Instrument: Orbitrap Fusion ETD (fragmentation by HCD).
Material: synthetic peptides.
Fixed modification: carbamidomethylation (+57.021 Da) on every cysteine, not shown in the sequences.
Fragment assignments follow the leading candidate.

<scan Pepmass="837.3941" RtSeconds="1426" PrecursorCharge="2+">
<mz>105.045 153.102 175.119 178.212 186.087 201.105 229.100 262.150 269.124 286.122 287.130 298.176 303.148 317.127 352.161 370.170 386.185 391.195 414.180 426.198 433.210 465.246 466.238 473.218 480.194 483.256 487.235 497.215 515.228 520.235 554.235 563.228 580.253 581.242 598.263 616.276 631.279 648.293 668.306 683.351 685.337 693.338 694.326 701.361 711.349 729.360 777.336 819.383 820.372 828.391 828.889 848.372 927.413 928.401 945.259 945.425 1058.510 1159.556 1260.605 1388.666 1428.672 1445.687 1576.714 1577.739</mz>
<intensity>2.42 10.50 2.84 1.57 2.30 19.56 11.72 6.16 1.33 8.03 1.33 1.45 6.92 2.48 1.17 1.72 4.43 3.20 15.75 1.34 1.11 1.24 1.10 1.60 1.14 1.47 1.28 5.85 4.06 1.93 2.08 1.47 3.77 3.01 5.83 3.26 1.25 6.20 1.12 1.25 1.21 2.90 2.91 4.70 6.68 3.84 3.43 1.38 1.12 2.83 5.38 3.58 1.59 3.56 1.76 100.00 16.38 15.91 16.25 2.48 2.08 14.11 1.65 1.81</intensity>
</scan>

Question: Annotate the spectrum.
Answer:
175.119 → y1
262.150 → y2
391.195 → y3
520.235 → y4
648.293 → y5
777.336 → y6
848.372 → y7
945.425 → y8
473.218 → y8++
1058.510 → y9
1159.556 → y10
1260.605 → y11
1388.666 → y12
1445.687 → y13
1576.714 → y14
229.100 → b2
286.122 → b3
414.180 → b4
515.228 → b5
616.276 → b6
729.360 → b7
927.413 → y8-H2O
928.401 → y8-NH3
1428.672 → y13-NH3
497.215 → b5-H2O
598.263 → b6-H2O
711.349 → b7-H2O
201.105 → a2
386.185 → a4
487.235 → a5
701.361 → a7
828.391 → precursor-H2O++
186.087 → internal GQ
269.124 → internal GQT-H2O
287.130 → internal GQT
317.127 → internal MGQ
426.198 → internal PAEQ
828.889 → precursor-H2O++ M+1
1577.739 → y14 M+1

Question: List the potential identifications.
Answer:
* PMGQTTLPAEQEESR (prob. 99%)

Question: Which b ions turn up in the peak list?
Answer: b2, b3, b4, b5, b6 and b7.

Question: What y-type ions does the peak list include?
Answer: y1, y2, y3, y4, y5, y6, y7, y8, y9, y10, y11, y12, y13 and y14.